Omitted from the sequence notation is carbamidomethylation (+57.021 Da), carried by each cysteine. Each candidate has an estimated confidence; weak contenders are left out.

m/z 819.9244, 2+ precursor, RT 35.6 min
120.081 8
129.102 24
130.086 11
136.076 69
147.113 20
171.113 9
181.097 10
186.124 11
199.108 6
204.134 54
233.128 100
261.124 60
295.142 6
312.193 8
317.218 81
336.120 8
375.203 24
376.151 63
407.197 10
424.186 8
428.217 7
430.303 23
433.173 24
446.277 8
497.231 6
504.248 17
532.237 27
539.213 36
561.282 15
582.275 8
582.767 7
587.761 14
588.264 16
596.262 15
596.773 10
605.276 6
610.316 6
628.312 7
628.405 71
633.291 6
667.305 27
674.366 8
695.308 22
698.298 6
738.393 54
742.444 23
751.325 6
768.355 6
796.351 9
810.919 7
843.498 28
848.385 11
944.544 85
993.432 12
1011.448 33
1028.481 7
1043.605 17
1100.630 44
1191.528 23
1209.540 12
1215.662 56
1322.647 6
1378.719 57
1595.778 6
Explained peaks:
147.113  y1 +K
204.134  y2 +G
317.218  y3 +L
430.303  y4 +I
628.405  y6 +PT
742.444  y7 +N
843.498  y8 +T
944.544  y9 +T
1043.605  y10 +V
1100.630  y11 +G
1215.662  y12 +D
1378.719  y13 +Y
738.393  y14++ +P
261.124  b2 +YP
424.186  b3 +Y
539.213  b4 +D
695.308  b6 +GV
796.351  b7 +T
1011.448  b9 +TN
1209.540  b11 +PT
1322.647  b12 +I
129.102  y1-H2O
130.086  y1-NH3
186.124  y2-H2O
993.432  b9-H2O
1191.528  b11-H2O
233.128  a2
667.305  a6
768.355  a7
810.919  precursor-H2O++
171.113  internal LG
181.097  internal PT-H2O
199.108  internal PT
312.193  internal PTI
336.120  internal YDG
376.151  internal PYD
433.173  internal PYDG
532.237  internal PYDGV
633.291  internal PYDGVT
136.076  imm(Y)
Putative IDs:
* YPYDGVTTNPTILGK (very strong)
Modifications: none; Chemical formula: C75H115N17O24; Mass error: +2.5 ppm; Cleavages seen: 13 of 14; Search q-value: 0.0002; Taxon: Anaerostipes caccae; Precursor neutral mass: 1637.834 Da

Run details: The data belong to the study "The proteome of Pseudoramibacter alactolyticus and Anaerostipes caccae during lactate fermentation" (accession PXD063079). The study's record names Anaerostipes caccae and Pseudoramibacter alactolyticus. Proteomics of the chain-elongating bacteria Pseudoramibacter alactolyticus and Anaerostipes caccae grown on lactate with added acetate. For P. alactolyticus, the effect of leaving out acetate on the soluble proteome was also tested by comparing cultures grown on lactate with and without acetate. Sample conditions: material: cells; time: mid-exponential phase. The digest was prepared with trypsin. Instrument used: Q Exactive. Fragmentation used: HCD.